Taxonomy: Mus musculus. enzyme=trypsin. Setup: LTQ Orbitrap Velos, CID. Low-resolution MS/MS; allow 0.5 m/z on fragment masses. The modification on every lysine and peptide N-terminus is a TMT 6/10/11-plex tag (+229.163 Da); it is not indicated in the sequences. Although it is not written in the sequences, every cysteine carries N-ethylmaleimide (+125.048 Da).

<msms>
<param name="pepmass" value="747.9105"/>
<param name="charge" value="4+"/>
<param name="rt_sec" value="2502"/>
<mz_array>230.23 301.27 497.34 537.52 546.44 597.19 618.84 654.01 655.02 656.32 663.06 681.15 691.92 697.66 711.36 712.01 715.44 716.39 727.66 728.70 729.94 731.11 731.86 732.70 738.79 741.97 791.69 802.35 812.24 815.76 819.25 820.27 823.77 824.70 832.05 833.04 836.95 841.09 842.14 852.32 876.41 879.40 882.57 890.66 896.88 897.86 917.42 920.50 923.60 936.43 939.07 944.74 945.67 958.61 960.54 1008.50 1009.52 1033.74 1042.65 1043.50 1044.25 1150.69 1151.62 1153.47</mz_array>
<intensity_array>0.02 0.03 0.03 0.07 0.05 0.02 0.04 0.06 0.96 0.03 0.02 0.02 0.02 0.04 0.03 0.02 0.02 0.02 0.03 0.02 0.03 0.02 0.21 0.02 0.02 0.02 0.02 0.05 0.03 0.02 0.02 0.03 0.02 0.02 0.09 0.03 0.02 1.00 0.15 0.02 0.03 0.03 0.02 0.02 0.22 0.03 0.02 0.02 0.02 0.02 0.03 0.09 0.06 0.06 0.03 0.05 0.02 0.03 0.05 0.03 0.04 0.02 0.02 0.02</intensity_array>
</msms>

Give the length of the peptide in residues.
Its length is 28 residues.

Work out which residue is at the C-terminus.
It is arginine (R).

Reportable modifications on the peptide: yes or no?
No, there is none to report.

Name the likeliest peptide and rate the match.
APVPAAATREDPPAVAGDRDALLAATSR
Estimated probability: 0.99
Not ruled out: n/a

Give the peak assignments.
ion	m/z
b(1)	301.27
y(10) 2+	537.52
b(11) 2+	655.02
y(7)	731.86
y(7) isotope	732.70
y(17) 2+	841.09
y(27) 3+	896.88
b(18) 2+	958.61

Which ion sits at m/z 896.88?
The peak at m/z 896.88 is the ion y(27) 3+, which here means the last 27 residues (PVPAAATREDPPAVAGDRDALLAATSR), charge 3+.